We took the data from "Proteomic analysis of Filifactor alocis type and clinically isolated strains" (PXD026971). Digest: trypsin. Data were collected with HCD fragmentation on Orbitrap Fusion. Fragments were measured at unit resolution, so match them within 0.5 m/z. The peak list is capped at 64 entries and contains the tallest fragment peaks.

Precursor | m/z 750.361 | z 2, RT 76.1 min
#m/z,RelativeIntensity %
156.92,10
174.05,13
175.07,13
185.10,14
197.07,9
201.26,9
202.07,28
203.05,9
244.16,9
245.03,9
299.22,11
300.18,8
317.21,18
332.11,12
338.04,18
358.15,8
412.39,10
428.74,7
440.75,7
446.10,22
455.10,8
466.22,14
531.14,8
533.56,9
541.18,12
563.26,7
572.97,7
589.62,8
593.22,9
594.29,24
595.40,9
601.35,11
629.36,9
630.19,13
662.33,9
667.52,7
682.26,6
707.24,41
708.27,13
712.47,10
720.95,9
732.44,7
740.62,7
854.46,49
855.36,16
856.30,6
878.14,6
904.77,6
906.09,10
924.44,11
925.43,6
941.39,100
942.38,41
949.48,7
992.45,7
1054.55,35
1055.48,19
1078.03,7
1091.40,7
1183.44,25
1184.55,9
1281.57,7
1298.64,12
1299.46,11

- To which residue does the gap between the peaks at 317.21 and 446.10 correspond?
  Peak-to-peak difference 128.89; matches glutamate (E), residue mass 129.04.

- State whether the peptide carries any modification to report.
  No modifications to list.

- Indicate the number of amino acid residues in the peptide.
  Length: 12 residues.

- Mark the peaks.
  m/z 941.39: y(7)
m/z 854.46: y(6)
m/z 942.38: y(7) M+1
m/z 707.24: y(5)
m/z 1054.55: y(8)
m/z 202.07: b(2)
m/z 1183.44: y(9)
m/z 594.29: y(4)
m/z 446.10: b(4)
m/z 1055.48: y(8) M+1
m/z 338.04: y(2)
m/z 317.21: b(3)
m/z 855.36: y(6) M+1
m/z 466.22: y(3)
m/z 185.10: b(2)-NH3
m/z 708.27: y(5) M+1
m/z 175.07: y(1)
m/z 174.05: a(2)
m/z 1298.64: y(10)
m/z 541.18: b(5)-H2O
m/z 1299.46: y(10) M+1
m/z 299.22: b(3)-H2O
m/z 924.44: y(7)-NH3
m/z 1184.55: y(9) M+1
m/z 595.40: y(4) M+1
m/z 531.14: a(5)
m/z 1281.57: y(10)-NH3
m/z 925.43: y(7)-NH3 M+1

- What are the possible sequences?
  NSDELSFLQQYR [0.99]